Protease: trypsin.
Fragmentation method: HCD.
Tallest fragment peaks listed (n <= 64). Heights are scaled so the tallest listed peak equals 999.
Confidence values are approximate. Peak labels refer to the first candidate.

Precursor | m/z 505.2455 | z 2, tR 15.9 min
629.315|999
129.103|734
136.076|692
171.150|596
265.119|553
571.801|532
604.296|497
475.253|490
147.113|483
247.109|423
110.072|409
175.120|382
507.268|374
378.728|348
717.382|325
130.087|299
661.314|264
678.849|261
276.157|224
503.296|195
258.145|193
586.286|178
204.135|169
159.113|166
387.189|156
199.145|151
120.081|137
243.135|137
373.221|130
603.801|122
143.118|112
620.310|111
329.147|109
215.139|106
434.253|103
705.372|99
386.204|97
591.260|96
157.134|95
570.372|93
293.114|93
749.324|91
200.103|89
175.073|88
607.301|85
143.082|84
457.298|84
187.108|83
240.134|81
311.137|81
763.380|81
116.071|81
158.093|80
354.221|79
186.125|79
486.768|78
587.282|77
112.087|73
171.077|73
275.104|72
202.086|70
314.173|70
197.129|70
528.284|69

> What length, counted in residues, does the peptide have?
It has 8 residues.

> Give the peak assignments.
129.103 y1-H2O; 130.087 y1-NH3; 136.076 Imm-Y; 147.113 y1; 258.145 y2-H2O; 265.119 a2; 275.104 b2-H2O; 276.157 y2; 293.114 b2; 311.137 internal EAQ-H2O; 314.173 internal LEA; 329.147 internal EAQ; 386.204 y3-H2O; 387.189 y3-NH3; 475.253 y4; 586.286 y5-H2O; 604.296 y5; 717.382 y6

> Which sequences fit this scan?
EYLEAQEK
Confidence in the match: near certain

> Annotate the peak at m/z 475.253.
At m/z 475.253 the ion is y4, which denotes the last 4 residues (AQEK), charge 1+.

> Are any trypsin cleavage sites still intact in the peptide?
None present.

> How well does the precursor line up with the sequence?
The calculated m/z comes out at 505.2455, for an error of +0.1 ppm.

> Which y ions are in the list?
y1, y2, y4, y5 and y6.